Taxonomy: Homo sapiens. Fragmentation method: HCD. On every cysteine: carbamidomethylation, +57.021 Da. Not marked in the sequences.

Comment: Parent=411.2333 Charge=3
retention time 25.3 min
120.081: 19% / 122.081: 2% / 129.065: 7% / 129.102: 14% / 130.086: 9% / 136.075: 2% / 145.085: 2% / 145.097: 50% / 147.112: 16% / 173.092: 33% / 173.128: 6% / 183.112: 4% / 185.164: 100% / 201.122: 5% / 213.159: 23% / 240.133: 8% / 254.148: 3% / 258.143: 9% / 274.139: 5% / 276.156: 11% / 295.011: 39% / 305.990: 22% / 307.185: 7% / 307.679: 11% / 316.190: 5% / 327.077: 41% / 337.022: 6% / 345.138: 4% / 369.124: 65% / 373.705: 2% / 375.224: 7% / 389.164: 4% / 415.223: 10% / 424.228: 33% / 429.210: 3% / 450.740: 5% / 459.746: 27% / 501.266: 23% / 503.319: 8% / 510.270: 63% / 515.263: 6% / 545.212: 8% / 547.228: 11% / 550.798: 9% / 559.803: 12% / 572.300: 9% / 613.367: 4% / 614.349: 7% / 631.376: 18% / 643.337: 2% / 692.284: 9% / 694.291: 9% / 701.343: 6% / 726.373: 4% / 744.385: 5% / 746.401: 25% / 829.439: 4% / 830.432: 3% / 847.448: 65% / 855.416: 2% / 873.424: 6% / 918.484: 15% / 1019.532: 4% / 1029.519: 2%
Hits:
* LVTATDQKVEK | secure
Modified residues: none
Formula: C53H94N14O19
Share of listed intensity explained: 69%
Taxon: Homo sapiens
Fragment annotation: y1-H2O+ = 129.10, y1-NH3+ = 130.09, internal-TA-CO = 145.10, y1+ = 147.11, internal-TA = 173.09, internal-VT-CO = 173.13, internal-VT-H2O = 183.11, a2+ = 185.16, internal-VT = 201.12, b2+ = 213.16, y2-H2O+ = 258.14, internal-TAT = 274.14, y2+ = 276.16, y5-H2O++ = 307.19, y5-NH3++ = 307.68, y5++ = 316.19, internal-TDQ = 345.14, y6++ = 373.71, y3+ = 375.22, internal-TATD = 389.16, y7-H2O++ = 415.22, y7++ = 424.23, y8-H2O++ = 450.74, y8++ = 459.75, y9-H2O++ = 501.27, y4+ = 503.32, y9++ = 510.27, y10-H2O++ = 550.80, y10++ = 559.80, y5-H2O+ = 613.37, y5-NH3+ = 614.35, y5+ = 631.38, y6+ = 746.40, y7-H2O+ = 829.44, y7+ = 847.45, y8+ = 918.48, y9+ = 1019.53